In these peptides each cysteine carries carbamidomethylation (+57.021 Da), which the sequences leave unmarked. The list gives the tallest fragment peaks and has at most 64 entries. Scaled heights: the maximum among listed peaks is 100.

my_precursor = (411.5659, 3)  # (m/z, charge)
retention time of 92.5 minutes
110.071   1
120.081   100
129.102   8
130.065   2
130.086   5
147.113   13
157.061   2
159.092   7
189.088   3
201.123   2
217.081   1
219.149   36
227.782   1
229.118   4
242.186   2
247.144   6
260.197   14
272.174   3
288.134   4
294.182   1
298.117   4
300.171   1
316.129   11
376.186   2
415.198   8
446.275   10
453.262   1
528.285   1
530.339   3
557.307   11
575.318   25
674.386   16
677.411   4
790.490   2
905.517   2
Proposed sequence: VEVDIFELLR
Confidence: very high
Modifications: none
Chemical formula: C57H93N13O17
Error: -4.3 ppm
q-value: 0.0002
Stretches of unproven order: V1-E2, E7-R10
Peaks accounted for:
120.081	Imm-F
201.123	a2+
229.118	b2+
453.262	y7++
530.339	y4+
677.411	y5+
790.490	y6+
905.517	y7+

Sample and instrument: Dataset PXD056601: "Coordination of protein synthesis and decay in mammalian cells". The sample originates from Mus musculus. The enzyme used for digestion was trypsin. Setup: Orbitrap Exploris 480, HCD.